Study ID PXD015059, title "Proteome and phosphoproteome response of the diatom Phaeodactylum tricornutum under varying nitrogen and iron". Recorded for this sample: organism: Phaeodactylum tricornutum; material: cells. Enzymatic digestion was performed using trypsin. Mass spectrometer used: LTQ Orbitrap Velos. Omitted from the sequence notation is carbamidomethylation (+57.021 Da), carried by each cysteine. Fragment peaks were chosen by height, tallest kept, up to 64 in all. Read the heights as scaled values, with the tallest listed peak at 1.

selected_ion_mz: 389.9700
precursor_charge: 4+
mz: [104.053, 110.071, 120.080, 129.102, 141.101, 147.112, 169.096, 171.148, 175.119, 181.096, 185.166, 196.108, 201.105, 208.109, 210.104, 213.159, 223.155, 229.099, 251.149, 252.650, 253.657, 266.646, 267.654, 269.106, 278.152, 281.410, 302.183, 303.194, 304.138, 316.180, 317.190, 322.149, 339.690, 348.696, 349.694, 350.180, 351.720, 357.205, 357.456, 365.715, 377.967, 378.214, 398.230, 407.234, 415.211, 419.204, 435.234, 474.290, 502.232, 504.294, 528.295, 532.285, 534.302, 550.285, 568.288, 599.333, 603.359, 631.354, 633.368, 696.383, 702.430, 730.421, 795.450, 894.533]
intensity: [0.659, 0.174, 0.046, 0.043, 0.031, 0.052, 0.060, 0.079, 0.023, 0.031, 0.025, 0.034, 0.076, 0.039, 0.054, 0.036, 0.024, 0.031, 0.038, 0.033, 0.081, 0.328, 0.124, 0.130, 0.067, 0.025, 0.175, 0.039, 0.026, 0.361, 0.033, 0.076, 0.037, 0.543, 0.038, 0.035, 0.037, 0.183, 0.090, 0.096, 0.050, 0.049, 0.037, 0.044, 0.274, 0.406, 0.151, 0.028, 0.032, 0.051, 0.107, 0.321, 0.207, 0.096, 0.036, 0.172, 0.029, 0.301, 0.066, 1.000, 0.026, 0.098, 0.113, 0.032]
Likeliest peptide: MPPSHIVVPAIHMK, 90%
Mods: none
Formula: C71H117N19O16S2
Calculated monoisotopic mass: 1555.8367 Da
Intensity explained: 71%
Bonds covered: 9 of 13
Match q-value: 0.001
Order not shown by the fragments: P3-V7
Fragment matches:
m/z 104.053: imm. M
m/z 110.071: imm. H
m/z 129.102: y1-H2O+
m/z 141.101: int. PA-CO
m/z 147.112: y1+
m/z 169.096: int. PA
m/z 185.166: int. IV-CO
m/z 201.105: a2+
m/z 208.109: y3++
m/z 213.159: int. IV
m/z 223.155: int. HI-CO
m/z 229.099: b2+
m/z 251.149: int. HI
m/z 269.106: int. HM
m/z 278.152: y2+
m/z 304.138: int. PSH-H2O
m/z 322.149: int. PSH
m/z 348.696: y6++
m/z 357.205: y13++++
m/z 357.456: y13++++ M+1
m/z 398.230: y7++
m/z 415.211: y3+
m/z 419.204: int. PPSH
m/z 435.234: int. PSHI
m/z 528.295: y4+
m/z 532.285: int. PPSHI
m/z 534.302: int. PSHIV
m/z 599.333: y5+
m/z 631.354: int. PPSHIV
m/z 633.368: int. PSHIVV
m/z 696.383: y6+
m/z 795.450: y7+